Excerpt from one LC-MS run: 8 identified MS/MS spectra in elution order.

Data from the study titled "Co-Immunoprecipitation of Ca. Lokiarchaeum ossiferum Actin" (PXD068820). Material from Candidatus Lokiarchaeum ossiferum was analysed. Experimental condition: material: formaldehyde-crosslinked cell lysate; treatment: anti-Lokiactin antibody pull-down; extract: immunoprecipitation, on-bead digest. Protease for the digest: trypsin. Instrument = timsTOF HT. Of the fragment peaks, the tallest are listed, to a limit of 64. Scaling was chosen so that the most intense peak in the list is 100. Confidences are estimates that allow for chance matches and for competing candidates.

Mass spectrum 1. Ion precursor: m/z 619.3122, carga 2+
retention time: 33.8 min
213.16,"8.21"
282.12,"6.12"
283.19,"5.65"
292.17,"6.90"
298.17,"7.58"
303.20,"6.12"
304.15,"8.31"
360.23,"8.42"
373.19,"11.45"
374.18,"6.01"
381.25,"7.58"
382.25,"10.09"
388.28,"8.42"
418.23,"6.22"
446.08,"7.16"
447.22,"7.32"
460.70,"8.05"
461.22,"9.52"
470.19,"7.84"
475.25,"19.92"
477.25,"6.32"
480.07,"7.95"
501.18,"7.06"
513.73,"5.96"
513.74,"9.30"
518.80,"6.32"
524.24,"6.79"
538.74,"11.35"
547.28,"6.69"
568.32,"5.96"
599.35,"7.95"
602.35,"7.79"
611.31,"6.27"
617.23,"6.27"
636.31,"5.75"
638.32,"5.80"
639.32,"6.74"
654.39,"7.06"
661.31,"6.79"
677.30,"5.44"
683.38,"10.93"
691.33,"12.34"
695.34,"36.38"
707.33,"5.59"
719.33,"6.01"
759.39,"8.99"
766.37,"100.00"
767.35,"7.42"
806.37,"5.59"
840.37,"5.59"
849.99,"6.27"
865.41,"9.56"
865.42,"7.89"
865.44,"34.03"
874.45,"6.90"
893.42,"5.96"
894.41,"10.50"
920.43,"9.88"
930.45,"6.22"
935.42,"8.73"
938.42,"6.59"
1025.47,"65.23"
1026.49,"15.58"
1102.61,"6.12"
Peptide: IVC(cam)VAGYGDVGK, probability 99%
Chemical formula: C54H88N14O17S | Precursor error: -6.0 ppm | Share of listed intensity explained: 43% | Bonds covered: 8 of 11 | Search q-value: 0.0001 | Residues the ladder does not order: I1-V2, V10-K12
Ion assignments:
213.16,"8.21" b2
282.12,"6.12" none
283.19,"5.65" none
292.17,"6.90" none
298.17,"7.58" none
303.20,"6.12" y3
304.15,"8.31" none
360.23,"8.42" none
373.19,"11.45" b3
374.18,"6.01" none
381.25,"7.58" none
382.25,"10.09" none
388.28,"8.42" none
418.23,"6.22" y4
446.08,"7.16" none
447.22,"7.32" none
460.70,"8.05" none
461.22,"9.52" none
470.19,"7.84" none
475.25,"19.92" y5
477.25,"6.32" none
480.07,"7.95" none
501.18,"7.06" none
513.73,"5.96" none
513.74,"9.30" none
518.80,"6.32" none
524.24,"6.79" none
538.74,"11.35" none
547.28,"6.69" none
568.32,"5.96" none
599.35,"7.95" none
602.35,"7.79" none
611.31,"6.27" none
617.23,"6.27" none
636.31,"5.75" none
638.32,"5.80" y6
639.32,"6.74" none
654.39,"7.06" none
661.31,"6.79" none
677.30,"5.44" none
683.38,"10.93" none
691.33,"12.34" none
695.34,"36.38" y7
707.33,"5.59" none
719.33,"6.01" none
759.39,"8.99" none
766.37,"100.00" y8
767.35,"7.42" none
806.37,"5.59" none
840.37,"5.59" none
849.99,"6.27" none
865.41,"9.56" none
865.42,"7.89" none
865.44,"34.03" y9
874.45,"6.90" none
893.42,"5.96" none
894.41,"10.50" none
920.43,"9.88" none
930.45,"6.22" none
935.42,"8.73" b9
938.42,"6.59" none
1025.47,"65.23" y10
1026.49,"15.58" none
1102.61,"6.12" none

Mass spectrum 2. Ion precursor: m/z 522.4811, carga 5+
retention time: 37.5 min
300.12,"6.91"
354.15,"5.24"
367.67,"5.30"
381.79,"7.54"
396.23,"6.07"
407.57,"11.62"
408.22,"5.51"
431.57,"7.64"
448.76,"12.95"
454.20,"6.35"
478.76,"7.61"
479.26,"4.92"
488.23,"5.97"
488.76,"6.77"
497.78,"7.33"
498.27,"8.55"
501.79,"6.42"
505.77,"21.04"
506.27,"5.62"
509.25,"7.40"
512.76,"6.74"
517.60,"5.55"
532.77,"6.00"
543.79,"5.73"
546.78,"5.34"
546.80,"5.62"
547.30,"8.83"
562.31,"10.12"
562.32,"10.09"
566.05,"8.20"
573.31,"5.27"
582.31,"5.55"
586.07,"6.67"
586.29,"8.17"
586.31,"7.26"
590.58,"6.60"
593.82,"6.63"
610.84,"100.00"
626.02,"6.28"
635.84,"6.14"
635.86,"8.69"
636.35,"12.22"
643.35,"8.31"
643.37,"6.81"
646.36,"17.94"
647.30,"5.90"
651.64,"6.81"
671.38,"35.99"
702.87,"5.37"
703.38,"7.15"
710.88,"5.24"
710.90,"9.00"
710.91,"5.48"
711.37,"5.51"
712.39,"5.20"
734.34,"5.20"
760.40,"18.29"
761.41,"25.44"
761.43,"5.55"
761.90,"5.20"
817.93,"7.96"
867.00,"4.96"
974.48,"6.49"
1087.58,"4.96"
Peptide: VDPSEHPVLLTEAPLNPRPNREK, probability 90%
Chemical formula: C114H186N34O36 | Precursor error: -3.0 ppm | Share of listed intensity explained: 36% | Bonds covered: 9 of 22 | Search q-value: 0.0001 | Residues the ladder does not order: V1-L9, P17-R18, P19-K23
Ion assignments:
300.12,"6.91" none
354.15,"5.24" none
367.67,"5.30" none
381.79,"7.54" none
396.23,"6.07" none
407.57,"11.62" y10+++
408.22,"5.51" none
431.57,"7.64" none
448.76,"12.95" y7++
454.20,"6.35" none
478.76,"7.61" none
479.26,"4.92" none
488.23,"5.97" none
488.76,"6.77" none
497.78,"7.33" none
498.27,"8.55" none
501.79,"6.42" none
505.77,"21.04" y8++
506.27,"5.62" none
509.25,"7.40" none
512.76,"6.74" none
517.60,"5.55" none
532.77,"6.00" none
543.79,"5.73" none
546.78,"5.34" none
546.80,"5.62" none
547.30,"8.83" none
562.31,"10.12" none
562.32,"10.09" y9++
566.05,"8.20" none
573.31,"5.27" none
582.31,"5.55" none
586.07,"6.67" none
586.29,"8.17" none
586.31,"7.26" none
590.58,"6.60" none
593.82,"6.63" none
610.84,"100.00" y10++
626.02,"6.28" none
635.84,"6.14" none
635.86,"8.69" none
636.35,"12.22" none
643.35,"8.31" y5
643.37,"6.81" none
646.36,"17.94" y11++
647.30,"5.90" none
651.64,"6.81" none
671.38,"35.99" none
702.87,"5.37" none
703.38,"7.15" none
710.88,"5.24" y12++
710.90,"9.00" none
710.91,"5.48" none
711.37,"5.51" none
712.39,"5.20" none
734.34,"5.20" none
760.40,"18.29" none
761.41,"25.44" y13++
761.43,"5.55" none
761.90,"5.20" none
817.93,"7.96" none
867.00,"4.96" none
974.48,"6.49" b9
1087.58,"4.96" b10

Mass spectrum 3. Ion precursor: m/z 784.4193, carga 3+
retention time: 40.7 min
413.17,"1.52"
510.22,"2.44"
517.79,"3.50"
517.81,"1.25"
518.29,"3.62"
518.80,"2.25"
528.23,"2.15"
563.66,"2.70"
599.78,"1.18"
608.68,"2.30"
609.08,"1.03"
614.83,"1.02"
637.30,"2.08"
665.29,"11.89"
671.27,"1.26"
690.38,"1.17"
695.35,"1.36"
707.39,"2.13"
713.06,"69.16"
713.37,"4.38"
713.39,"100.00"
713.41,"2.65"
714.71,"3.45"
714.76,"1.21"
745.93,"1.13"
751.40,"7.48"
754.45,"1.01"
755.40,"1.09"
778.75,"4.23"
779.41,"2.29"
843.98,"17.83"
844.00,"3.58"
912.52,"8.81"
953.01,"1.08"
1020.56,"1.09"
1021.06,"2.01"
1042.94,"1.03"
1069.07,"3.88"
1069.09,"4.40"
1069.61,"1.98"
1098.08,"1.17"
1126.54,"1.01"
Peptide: VDPSEHPVLLTEAPLNPRPNR, probability 90%
Chemical formula: C103H167N31O32 | Precursor error: -1.4 ppm | Share of listed intensity explained: 83% | Bonds covered: 7 of 20 | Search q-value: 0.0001 | Residues the ladder does not order: S4-E5, P7-V8, L9-E12, A13-R21
Ion assignments:
413.17,"1.52" none
510.22,"2.44" b5-H2O
517.79,"3.50" y9++
517.81,"1.25" none
518.29,"3.62" y9++ isotope
518.80,"2.25" none
528.23,"2.15" b5
563.66,"2.70" none
599.78,"1.18" none
608.68,"2.30" none
609.08,"1.03" none
614.83,"1.02" none
637.30,"2.08" a6
665.29,"11.89" b6
671.27,"1.26" none
690.38,"1.17" none
695.35,"1.36" none
707.39,"2.13" none
713.06,"69.16" y19+++
713.37,"4.38" none
713.39,"100.00" y19+++ isotope
713.41,"2.65" none
714.71,"3.45" none
714.76,"1.21" none
745.93,"1.13" y13++
751.40,"7.48" y20+++
754.45,"1.01" none
755.40,"1.09" none
778.75,"4.23" precursor-NH3+++
779.41,"2.29" none
843.98,"17.83" y15++
844.00,"3.58" none
912.52,"8.81" y16++
953.01,"1.08" none
1020.56,"1.09" y18++
1021.06,"2.01" y18++ isotope
1042.94,"1.03" none
1069.07,"3.88" none
1069.09,"4.40" y19++
1069.61,"1.98" none
1098.08,"1.17" none
1126.54,"1.01" none

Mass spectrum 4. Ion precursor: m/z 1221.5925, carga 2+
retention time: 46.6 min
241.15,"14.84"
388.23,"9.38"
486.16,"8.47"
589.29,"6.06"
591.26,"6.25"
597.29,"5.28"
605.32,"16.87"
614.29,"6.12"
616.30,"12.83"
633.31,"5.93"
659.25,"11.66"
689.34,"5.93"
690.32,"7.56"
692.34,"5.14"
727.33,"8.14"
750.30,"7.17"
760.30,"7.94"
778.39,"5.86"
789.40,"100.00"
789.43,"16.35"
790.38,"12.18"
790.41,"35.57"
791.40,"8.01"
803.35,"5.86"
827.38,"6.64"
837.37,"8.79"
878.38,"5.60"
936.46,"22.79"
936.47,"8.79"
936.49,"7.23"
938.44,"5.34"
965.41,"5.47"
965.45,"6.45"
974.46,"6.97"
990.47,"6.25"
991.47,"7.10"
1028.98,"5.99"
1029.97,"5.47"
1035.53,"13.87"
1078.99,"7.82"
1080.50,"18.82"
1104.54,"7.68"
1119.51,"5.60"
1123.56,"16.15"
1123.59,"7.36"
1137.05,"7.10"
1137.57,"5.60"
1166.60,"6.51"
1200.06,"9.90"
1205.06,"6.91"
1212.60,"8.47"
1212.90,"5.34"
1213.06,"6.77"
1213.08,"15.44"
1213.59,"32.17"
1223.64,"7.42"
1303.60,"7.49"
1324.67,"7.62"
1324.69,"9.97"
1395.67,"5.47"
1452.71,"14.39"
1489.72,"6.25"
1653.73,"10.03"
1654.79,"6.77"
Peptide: ATITNMGAETGATTSVFPSDEITK, probability 90%
Chemical formula: C103H168N26O40S | Precursor error: +3.0 ppm | Share of listed intensity explained: 39% | Bonds covered: 9 of 23 | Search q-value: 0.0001 | Residues the ladder does not order: A1-I3, T4-G7, A8-T10, G11-A12, T13-S15, D20-K24
Ion assignments:
241.15,"14.84" none
388.23,"9.38" none
486.16,"8.47" none
589.29,"6.06" none
591.26,"6.25" none
597.29,"5.28" none
605.32,"16.87" y5
614.29,"6.12" b6-H2O
616.30,"12.83" none
633.31,"5.93" none
659.25,"11.66" none
689.34,"5.93" b7
690.32,"7.56" none
692.34,"5.14" y6
727.33,"8.14" none
750.30,"7.17" none
760.30,"7.94" none
778.39,"5.86" none
789.40,"100.00" y7
789.43,"16.35" none
790.38,"12.18" none
790.41,"35.57" none
791.40,"8.01" none
803.35,"5.86" none
827.38,"6.64" none
837.37,"8.79" none
878.38,"5.60" none
936.46,"22.79" none
936.47,"8.79" y8
936.49,"7.23" none
938.44,"5.34" none
965.41,"5.47" none
965.45,"6.45" none
974.46,"6.97" none
990.47,"6.25" b10
991.47,"7.10" b10 isotope
1028.98,"5.99" none
1029.97,"5.47" none
1035.53,"13.87" y9
1078.99,"7.82" y21++
1080.50,"18.82" none
1104.54,"7.68" y10-H2O
1119.51,"5.60" none
1123.56,"16.15" none
1123.59,"7.36" none
1137.05,"7.10" none
1137.57,"5.60" none
1166.60,"6.51" none
1200.06,"9.90" none
1205.06,"6.91" none
1212.60,"8.47" precursor-H2O++
1212.90,"5.34" none
1213.06,"6.77" none
1213.08,"15.44" precursor-NH3++
1213.59,"32.17" precursor-NH3++ isotope
1223.64,"7.42" none
1303.60,"7.49" b14-NH3
1324.67,"7.62" y12
1324.69,"9.97" none
1395.67,"5.47" none
1452.71,"14.39" y14
1489.72,"6.25" none
1653.73,"10.03" none
1654.79,"6.77" none

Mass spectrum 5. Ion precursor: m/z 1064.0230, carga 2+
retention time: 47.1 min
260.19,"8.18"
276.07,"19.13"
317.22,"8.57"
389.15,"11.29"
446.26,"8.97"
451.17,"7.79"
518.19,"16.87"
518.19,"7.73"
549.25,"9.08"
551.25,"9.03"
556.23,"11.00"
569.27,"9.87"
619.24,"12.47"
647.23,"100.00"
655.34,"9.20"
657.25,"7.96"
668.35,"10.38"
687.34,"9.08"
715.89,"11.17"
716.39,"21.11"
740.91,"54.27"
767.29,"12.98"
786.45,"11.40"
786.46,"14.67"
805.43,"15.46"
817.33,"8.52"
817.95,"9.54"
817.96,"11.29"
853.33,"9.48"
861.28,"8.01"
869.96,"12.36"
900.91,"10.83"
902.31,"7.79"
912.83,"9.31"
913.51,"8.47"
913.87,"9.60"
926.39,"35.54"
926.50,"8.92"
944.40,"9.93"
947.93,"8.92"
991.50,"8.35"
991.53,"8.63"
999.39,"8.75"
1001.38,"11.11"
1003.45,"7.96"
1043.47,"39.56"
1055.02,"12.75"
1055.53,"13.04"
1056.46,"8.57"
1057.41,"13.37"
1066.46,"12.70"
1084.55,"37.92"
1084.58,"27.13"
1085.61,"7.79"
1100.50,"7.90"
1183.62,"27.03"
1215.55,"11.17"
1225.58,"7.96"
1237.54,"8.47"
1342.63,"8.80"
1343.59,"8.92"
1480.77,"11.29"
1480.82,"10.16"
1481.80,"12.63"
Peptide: DC(cam)IEEPSIVGGGGAPELEVAK, probability 99%
Chemical formula: C90H147N23O34S | Precursor error: +5.3 ppm | Share of listed intensity explained: 49% | Bonds covered: 10 of 20 | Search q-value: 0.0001 | Residues the ladder does not order: D1-C2, P6-I8, G13-L17, V19-K21
Ion assignments:
260.19,"8.18" none
276.07,"19.13" b2
317.22,"8.57" y3
389.15,"11.29" b3
446.26,"8.97" y4
451.17,"7.79" none
518.19,"16.87" none
518.19,"7.73" b4
549.25,"9.08" none
551.25,"9.03" none
556.23,"11.00" none
569.27,"9.87" none
619.24,"12.47" a5
647.23,"100.00" b5
655.34,"9.20" none
657.25,"7.96" none
668.35,"10.38" none
687.34,"9.08" none
715.89,"11.17" none
716.39,"21.11" none
740.91,"54.27" y16++
767.29,"12.98" none
786.45,"11.40" none
786.46,"14.67" none
805.43,"15.46" y17++
817.33,"8.52" none
817.95,"9.54" none
817.96,"11.29" none
853.33,"9.48" none
861.28,"8.01" none
869.96,"12.36" y18++
900.91,"10.83" none
902.31,"7.79" none
912.83,"9.31" none
913.51,"8.47" y9
913.87,"9.60" none
926.39,"35.54" b8-H2O
926.50,"8.92" y19++
944.40,"9.93" b8
947.93,"8.92" none
991.50,"8.35" none
991.53,"8.63" none
999.39,"8.75" none
1001.38,"11.11" none
1003.45,"7.96" none
1043.47,"39.56" b9
1055.02,"12.75" precursor-H2O++
1055.53,"13.04" none
1056.46,"8.57" none
1057.41,"13.37" none
1066.46,"12.70" none
1084.55,"37.92" y12
1084.58,"27.13" none
1085.61,"7.79" none
1100.50,"7.90" b10
1183.62,"27.03" y13
1215.55,"11.17" none
1225.58,"7.96" none
1237.54,"8.47" none
1342.63,"8.80" none
1343.59,"8.92" none
1480.77,"11.29" none
1480.82,"10.16" y16
1481.80,"12.63" none

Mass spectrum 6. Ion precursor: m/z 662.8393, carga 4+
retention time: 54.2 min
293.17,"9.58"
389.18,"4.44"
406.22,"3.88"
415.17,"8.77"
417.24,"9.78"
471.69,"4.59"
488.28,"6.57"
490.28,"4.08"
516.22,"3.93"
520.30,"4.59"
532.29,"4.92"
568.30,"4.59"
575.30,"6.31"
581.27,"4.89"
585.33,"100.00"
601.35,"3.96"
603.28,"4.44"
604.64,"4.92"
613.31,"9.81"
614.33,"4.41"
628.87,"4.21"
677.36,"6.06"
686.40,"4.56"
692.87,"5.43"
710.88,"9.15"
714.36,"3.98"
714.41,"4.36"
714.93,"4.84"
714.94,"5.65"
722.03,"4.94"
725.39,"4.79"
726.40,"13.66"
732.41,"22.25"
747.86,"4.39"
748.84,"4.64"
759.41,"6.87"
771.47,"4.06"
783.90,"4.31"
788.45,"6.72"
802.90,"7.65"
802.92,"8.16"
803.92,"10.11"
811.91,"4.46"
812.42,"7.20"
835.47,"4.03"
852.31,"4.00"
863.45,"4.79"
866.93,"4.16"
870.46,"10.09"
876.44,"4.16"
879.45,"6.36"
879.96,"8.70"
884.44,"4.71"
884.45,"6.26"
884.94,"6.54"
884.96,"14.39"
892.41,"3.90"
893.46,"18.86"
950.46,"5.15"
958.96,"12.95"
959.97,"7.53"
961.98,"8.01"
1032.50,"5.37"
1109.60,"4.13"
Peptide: GYHGVVITGTGLGHVSSYMFPALER, probability 90%
Chemical formula: C120H182N32O34S | Precursor error: +2.4 ppm | Share of listed intensity explained: 56% | Bonds covered: 11 of 24 | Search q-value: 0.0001 | Residues the ladder does not order: G1-G4, T8-G9, T10-G11, L12-S17, L23-R25
Ion assignments:
293.17,"9.58" y5++
389.18,"4.44" none
406.22,"3.88" none
415.17,"8.77" b4
417.24,"9.78" y3
471.69,"4.59" none
488.28,"6.57" y4
490.28,"4.08" none
516.22,"3.93" none
520.30,"4.59" none
532.29,"4.92" none
568.30,"4.59" y5-NH3
575.30,"6.31" none
581.27,"4.89" none
585.33,"100.00" y5
601.35,"3.96" none
603.28,"4.44" none
604.64,"4.92" none
613.31,"9.81" b6
614.33,"4.41" none
628.87,"4.21" none
677.36,"6.06" none
686.40,"4.56" none
692.87,"5.43" none
710.88,"9.15" none
714.36,"3.98" none
714.41,"4.36" none
714.93,"4.84" none
714.94,"5.65" none
722.03,"4.94" none
725.39,"4.79" none
726.40,"13.66" b7
732.41,"22.25" y6
747.86,"4.39" none
748.84,"4.64" none
759.41,"6.87" b16-H2O++
771.47,"4.06" none
783.90,"4.31" none
788.45,"6.72" none
802.90,"7.65" none
802.92,"8.16" b17-H2O++
803.92,"10.11" y14++
811.91,"4.46" b17++
812.42,"7.20" b17++ isotope
835.47,"4.03" none
852.31,"4.00" none
863.45,"4.79" y7
866.93,"4.16" none
870.46,"10.09" none
876.44,"4.16" none
879.45,"6.36" none
879.96,"8.70" none
884.44,"4.71" b18-H2O++
884.45,"6.26" b9
884.94,"6.54" b18-H2O++ isotope
884.96,"14.39" none
892.41,"3.90" none
893.46,"18.86" b18++
950.46,"5.15" none
958.96,"12.95" b19++
959.97,"7.53" none
961.98,"8.01" y18++
1032.50,"5.37" b20++
1109.60,"4.13" none

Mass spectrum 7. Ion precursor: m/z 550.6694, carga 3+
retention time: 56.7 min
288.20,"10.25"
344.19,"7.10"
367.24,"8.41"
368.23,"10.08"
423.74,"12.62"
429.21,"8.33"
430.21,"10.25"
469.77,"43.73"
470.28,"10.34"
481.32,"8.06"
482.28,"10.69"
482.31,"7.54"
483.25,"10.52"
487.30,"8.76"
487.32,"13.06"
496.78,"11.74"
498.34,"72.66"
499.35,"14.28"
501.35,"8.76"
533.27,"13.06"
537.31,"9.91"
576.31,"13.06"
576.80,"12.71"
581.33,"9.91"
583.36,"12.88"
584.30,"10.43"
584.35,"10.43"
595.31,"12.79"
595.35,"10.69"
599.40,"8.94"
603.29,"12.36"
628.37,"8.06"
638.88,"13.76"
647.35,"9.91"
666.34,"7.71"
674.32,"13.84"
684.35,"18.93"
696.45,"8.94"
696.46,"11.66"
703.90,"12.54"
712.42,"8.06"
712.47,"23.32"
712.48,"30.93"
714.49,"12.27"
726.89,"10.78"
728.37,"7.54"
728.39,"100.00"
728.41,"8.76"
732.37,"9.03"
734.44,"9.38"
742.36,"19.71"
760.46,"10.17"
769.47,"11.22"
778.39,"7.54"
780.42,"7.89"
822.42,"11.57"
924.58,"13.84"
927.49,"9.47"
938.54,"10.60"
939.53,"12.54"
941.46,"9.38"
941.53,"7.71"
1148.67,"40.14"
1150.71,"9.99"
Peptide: IIFKPLPIDDPILR, probability 99%
Chemical formula: C80H132N18O19 | Precursor error: -3.2 ppm | Share of listed intensity explained: 40% | Bonds covered: 8 of 13 | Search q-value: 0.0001 | Residues the ladder does not order: P7-I8, P11-I12, L13-R14
Ion assignments:
288.20,"10.25" y2
344.19,"7.10" none
367.24,"8.41" none
368.23,"10.08" none
423.74,"12.62" none
429.21,"8.33" none
430.21,"10.25" none
469.77,"43.73" y8++
470.28,"10.34" none
481.32,"8.06" y4-NH3
482.28,"10.69" none
482.31,"7.54" none
483.25,"10.52" none
487.30,"8.76" none
487.32,"13.06" none
496.78,"11.74" none
498.34,"72.66" y4
499.35,"14.28" none
501.35,"8.76" none
533.27,"13.06" none
537.31,"9.91" none
576.31,"13.06" none
576.80,"12.71" none
581.33,"9.91" none
583.36,"12.88" none
584.30,"10.43" none
584.35,"10.43" none
595.31,"12.79" none
595.35,"10.69" y5-H2O
599.40,"8.94" b5
603.29,"12.36" none
628.37,"8.06" none
638.88,"13.76" y11++
647.35,"9.91" none
666.34,"7.71" none
674.32,"13.84" none
684.35,"18.93" none
696.45,"8.94" none
696.46,"11.66" none
703.90,"12.54" y12-NH3++
712.42,"8.06" y12++
712.47,"23.32" none
712.48,"30.93" b6
714.49,"12.27" none
726.89,"10.78" none
728.37,"7.54" none
728.39,"100.00" y6
728.41,"8.76" none
732.37,"9.03" none
734.44,"9.38" none
742.36,"19.71" none
760.46,"10.17" none
769.47,"11.22" none
778.39,"7.54" none
780.42,"7.89" none
822.42,"11.57" none
924.58,"13.84" none
927.49,"9.47" none
938.54,"10.60" y8
939.53,"12.54" none
941.46,"9.38" none
941.53,"7.71" none
1148.67,"40.14" y10
1150.71,"9.99" none

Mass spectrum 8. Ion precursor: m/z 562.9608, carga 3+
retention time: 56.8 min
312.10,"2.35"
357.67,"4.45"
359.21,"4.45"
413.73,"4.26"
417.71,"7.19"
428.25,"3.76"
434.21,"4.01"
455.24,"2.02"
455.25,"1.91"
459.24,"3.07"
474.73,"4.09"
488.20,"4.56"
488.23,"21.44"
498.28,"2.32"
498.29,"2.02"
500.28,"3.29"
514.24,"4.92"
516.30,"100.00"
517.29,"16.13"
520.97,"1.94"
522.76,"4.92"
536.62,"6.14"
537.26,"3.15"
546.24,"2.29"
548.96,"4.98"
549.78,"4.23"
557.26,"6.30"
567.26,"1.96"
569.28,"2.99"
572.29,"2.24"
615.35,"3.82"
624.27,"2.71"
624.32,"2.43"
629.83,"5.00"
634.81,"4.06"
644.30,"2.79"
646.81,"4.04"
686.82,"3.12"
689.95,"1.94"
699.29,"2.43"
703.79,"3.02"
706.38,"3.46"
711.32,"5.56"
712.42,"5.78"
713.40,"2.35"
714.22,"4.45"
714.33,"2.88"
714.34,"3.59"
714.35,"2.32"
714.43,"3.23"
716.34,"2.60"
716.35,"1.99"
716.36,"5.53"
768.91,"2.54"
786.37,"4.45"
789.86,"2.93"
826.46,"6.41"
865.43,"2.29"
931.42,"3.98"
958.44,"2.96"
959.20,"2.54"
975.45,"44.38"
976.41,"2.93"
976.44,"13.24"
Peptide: C(cam)VGIHFFNPVPLMR, probability 90%
Chemical formula: C78H119N21O17S2 | Precursor error: +4.2 ppm | Share of listed intensity explained: 50% | Bonds covered: 6 of 13 | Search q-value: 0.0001 | Residues the ladder does not order: C1-H5, P9-V10, L12-R14
Ion assignments:
312.10,"2.35" none
357.67,"4.45" b6++
359.21,"4.45" none
413.73,"4.26" y7++
417.71,"7.19" none
428.25,"3.76" none
434.21,"4.01" none
455.24,"2.02" internal-GIHF
455.25,"1.91" none
459.24,"3.07" none
474.73,"4.09" none
488.20,"4.56" none
488.23,"21.44" b8++
498.28,"2.32" none
498.29,"2.02" none
500.28,"3.29" none
514.24,"4.92" none
516.30,"100.00" y4
517.29,"16.13" none
520.97,"1.94" none
522.76,"4.92" none
536.62,"6.14" none
537.26,"3.15" none
546.24,"2.29" none
548.96,"4.98" none
549.78,"4.23" none
557.26,"6.30" none
567.26,"1.96" b5
569.28,"2.99" none
572.29,"2.24" none
615.35,"3.82" none
624.27,"2.71" none
624.32,"2.43" none
629.83,"5.00" none
634.81,"4.06" b11++
644.30,"2.79" none
646.81,"4.04" none
686.82,"3.12" none
689.95,"1.94" none
699.29,"2.43" none
703.79,"3.02" none
706.38,"3.46" none
711.32,"5.56" none
712.42,"5.78" y6
713.40,"2.35" none
714.22,"4.45" none
714.33,"2.88" none
714.34,"3.59" b6
714.35,"2.32" none
714.43,"3.23" none
716.34,"2.60" none
716.35,"1.99" none
716.36,"5.53" none
768.91,"2.54" none
786.37,"4.45" none
789.86,"2.93" none
826.46,"6.41" y7
865.43,"2.29" none
931.42,"3.98" none
958.44,"2.96" b8-NH3
959.20,"2.54" none
975.45,"44.38" b8
976.41,"2.93" none
976.44,"13.24" none